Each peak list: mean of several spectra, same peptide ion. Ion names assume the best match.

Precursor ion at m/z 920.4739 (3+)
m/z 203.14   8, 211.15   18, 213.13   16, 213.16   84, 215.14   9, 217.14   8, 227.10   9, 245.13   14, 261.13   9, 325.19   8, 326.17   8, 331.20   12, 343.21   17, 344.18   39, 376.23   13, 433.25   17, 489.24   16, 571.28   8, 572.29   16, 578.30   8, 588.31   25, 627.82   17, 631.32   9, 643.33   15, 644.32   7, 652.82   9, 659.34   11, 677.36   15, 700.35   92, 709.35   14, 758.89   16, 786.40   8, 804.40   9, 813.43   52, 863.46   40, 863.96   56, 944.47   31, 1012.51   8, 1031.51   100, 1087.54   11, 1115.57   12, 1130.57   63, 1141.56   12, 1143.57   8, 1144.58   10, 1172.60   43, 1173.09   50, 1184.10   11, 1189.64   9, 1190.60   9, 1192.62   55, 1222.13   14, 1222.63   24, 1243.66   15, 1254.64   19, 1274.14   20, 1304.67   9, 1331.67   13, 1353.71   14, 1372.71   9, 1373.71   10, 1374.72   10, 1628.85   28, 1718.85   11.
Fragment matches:
ion	m/z
y9	1031.51
y6	700.35
b2	213.16
y10	1130.57
y21++	1192.62
y7	813.43
y8	944.47
y22++	1274.14
int PI	211.15
b13++	758.89
y4	572.29
y11	1243.66
y5	643.33
int ML	245.13
b3	376.23
y19++	1087.54
y21-NH3++	1184.10
y12 M+2	1374.72
y12 M+1	1373.71
y12	1372.71
int YP	261.13
int ML-CO	217.14
int PIN	325.19
y5 M+1	644.32
Candidate sequences:
* VLYPINSKDKNDEIVSMLGASYFR - 99%
Matched intensity: 51% | Bond coverage: 12 of 23 | From protein: Glucans biosynthesis protein G (mdoG, P33136) | Order taken from the database: V1-L2, P4-I5, N6-D12, S21-R24

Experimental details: Organism(s): Escherichia coli. The fragmentation method was HCD.